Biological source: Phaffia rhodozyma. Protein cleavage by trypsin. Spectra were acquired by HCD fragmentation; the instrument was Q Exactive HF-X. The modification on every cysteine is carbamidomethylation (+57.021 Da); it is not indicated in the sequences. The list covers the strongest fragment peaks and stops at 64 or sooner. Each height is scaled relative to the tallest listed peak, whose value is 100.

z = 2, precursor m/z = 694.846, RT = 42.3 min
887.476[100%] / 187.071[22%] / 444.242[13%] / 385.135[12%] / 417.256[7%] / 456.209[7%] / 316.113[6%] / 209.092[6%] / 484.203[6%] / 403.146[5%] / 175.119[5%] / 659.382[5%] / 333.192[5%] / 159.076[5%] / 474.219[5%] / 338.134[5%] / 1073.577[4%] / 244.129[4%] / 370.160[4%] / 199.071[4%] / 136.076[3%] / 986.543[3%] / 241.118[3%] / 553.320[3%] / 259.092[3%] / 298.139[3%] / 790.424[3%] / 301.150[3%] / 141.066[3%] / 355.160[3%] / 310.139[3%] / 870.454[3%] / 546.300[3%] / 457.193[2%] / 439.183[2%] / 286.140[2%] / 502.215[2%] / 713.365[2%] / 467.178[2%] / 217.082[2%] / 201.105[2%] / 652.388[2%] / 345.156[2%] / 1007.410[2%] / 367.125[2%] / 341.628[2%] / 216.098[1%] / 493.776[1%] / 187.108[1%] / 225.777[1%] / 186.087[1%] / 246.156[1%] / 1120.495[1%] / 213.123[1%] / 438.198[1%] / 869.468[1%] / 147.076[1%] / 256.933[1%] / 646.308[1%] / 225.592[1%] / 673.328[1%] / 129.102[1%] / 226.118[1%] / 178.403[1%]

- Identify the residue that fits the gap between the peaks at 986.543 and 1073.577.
  It works out to 87.034, which fits serine (S) (residue mass 87.032).

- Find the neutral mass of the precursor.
  It is 1387.677 Da, since (m/z − 1.00728) × 2 gives that value.

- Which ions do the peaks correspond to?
  m/z 175.119: y1+ +R
m/z 417.256: y2+ +K(gg)
m/z 546.300: y3+ +E
m/z 659.382: y4+ +L
m/z 790.424: y5+ +M
m/z 887.476: y6+ +P
m/z 444.242: y6++
m/z 986.543: y7+ +V
m/z 493.776: y7++
m/z 1073.577: y8+ +S
m/z 187.071: b2+ +GE
m/z 316.113: b3+ +E
m/z 403.146: b4+ +S
m/z 502.215: b5+ +V
m/z 869.468: y6-H2O+
m/z 870.454: y6-NH3+
m/z 385.135: b4-H2O+
m/z 484.203: b5-H2O+
m/z 159.076: a2+
m/z 474.219: a5+
m/z 187.108: internal-SV
m/z 199.071: internal-ES-H2O
m/z 217.082: internal-ES
m/z 259.092: internal-EE
m/z 713.365: internal-PMLEK(gg)

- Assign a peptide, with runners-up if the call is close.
  1. GEESVPMLEK(gg)R - 0.99

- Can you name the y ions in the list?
  y1, y2, y3, y4, y5, y6, y7 and y8.

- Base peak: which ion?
  m/z 887.476 represents y6+, namely the last 6 residues (PMLEKR), charge 1+.